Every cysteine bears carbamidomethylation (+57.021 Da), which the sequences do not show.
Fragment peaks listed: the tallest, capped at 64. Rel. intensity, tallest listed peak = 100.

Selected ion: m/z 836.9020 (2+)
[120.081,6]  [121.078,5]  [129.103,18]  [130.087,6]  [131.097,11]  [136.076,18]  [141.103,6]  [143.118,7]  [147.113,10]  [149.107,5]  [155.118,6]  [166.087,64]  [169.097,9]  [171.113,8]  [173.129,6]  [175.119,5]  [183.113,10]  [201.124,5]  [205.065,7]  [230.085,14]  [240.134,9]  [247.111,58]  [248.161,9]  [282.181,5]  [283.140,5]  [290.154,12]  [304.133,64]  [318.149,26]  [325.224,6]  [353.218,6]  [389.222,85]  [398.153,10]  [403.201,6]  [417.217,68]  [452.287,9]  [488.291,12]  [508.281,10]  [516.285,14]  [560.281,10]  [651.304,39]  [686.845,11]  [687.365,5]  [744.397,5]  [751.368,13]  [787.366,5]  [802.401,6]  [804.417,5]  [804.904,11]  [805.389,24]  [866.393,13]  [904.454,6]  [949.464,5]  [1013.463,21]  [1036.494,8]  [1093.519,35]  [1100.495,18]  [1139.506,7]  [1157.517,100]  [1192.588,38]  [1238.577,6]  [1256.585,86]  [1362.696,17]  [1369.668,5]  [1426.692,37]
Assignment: VM(ox)GIVGSFDNEM(ox)LTK [firm]
Mods: oxidation on M2 and oxidation on M12
Chemical formula: C71H117N17O25S2
Mass error: +2.8 ppm
Bond coverage: 12 of 14
Precursor neutral mass: 1671.789 Da
Peak identities: 1157.517 -> y10, 1256.585 -> y11, 389.222 -> a4, 417.217 -> b4, 304.133 -> b3, 247.111 -> b2, 1192.588 -> y11-CH4SO, 1426.692 -> y13, 1093.519 -> y10-CH4SO, 318.149 -> int. M(ox)GI, 1013.463 -> y8, 1100.495 -> y9, 129.103 -> y1-H2O, 1362.696 -> y13-CH4SO, 516.285 -> b5, 751.368 -> y6, 866.393 -> y7, 488.291 -> a5, 804.904 -> p-CH4SO 2+, 183.113 -> b2-CH4SO, 508.281 -> y4, 147.113 -> y1, 248.161 -> y2, 240.134 -> b3-CH4SO, 452.287 -> b5-CH4SO, 1036.494 -> y9-CH4SO, 171.113 -> int. GI, 205.065 -> int. M(ox)G, 143.118 -> int. GI-CO, 1139.506 -> y10-H2O, 120.081 -> imm. F, 802.401 -> y7-CH4SO, 353.218 -> b4-CH4SO, 130.087 -> y1-NH3, 1238.577 -> y11-H2O, 787.366 -> y14 2+, 949.464 -> y8-CH4SO, 1369.668 -> y12, 687.365 -> y6-CH4SO

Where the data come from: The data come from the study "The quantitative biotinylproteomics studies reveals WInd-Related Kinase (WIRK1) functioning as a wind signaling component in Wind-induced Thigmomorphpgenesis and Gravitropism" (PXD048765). Taxon: Arabidopsis thaliana. Recorded for this sample: material: aerial parts; treatment: wind 4 m/s for 5 min; genotype: MKK1-TurboID transgenic. The measurements were made on Orbitrap Fusion Lumos.